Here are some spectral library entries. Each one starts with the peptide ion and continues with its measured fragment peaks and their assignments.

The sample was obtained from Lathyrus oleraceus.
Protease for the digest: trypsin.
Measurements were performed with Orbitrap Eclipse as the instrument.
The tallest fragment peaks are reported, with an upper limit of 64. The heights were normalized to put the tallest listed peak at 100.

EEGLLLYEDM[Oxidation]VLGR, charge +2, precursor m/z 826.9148
132.885 9
149.060 14
181.499 23
229.118 15
232.140 17 y2
241.082 19 b2-H2O
269.774 12
316.116 19 b3
352.514 14
383.191 34
411.188 34 b4-H2O
484.379 13
591.331 17 y5
771.398 30 y7-CH4SO
835.400 41 y7
934.464 54 y8-CH4SO
998.461 100 y8
1047.543 59 y9-CH4SO
1083.571 40
1111.547 88 y9
1160.642 30
1224.622 37 y10
Confidence: firm

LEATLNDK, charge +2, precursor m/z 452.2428
83.060 3
84.044 12 imm. E-H2O
84.080 25 imm. K-NH3
86.096 100 imm. L/I
102.055 12 imm. E
115.086 5
120.080 6
129.102 30 y1-H2O
130.086 12 y1-NH3
131.081 5
136.075 4
143.081 3
143.118 4
147.113 19 y1
152.106 4
155.118 3
171.113 6
173.093 4 int. AT
175.119 9
183.113 4
187.144 5
197.128 7
199.108 6
200.139 11 int. LN-CO
215.116 4
215.139 83 a2
228.134 5 int. LN
240.171 5
243.134 31 b2
244.130 3 y2-H2O
244.165 4
253.227 6
262.140 18 y2
268.166 9
284.125 3
329.182 4 int. TLN
332.198 3
335.134 6
343.162 4 int. LND
359.156 14 y3-NH3
371.204 11
373.209 20
376.183 30 y3
401.215 5
401.718 15
442.237 5
444.212 4 int. TLND
472.240 5 y4-NH3
489.267 18 y4
515.249 5
533.329 6
590.315 20 y5
643.342 10 y6-H2O
644.323 5 y6-NH3
648.355 8
661.352 69 y6
674.365 4
675.366 11
676.370 14
704.371 4
705.373 4
745.406 8
772.383 12 y7-H2O
790.391 22 y7
Confidence: firm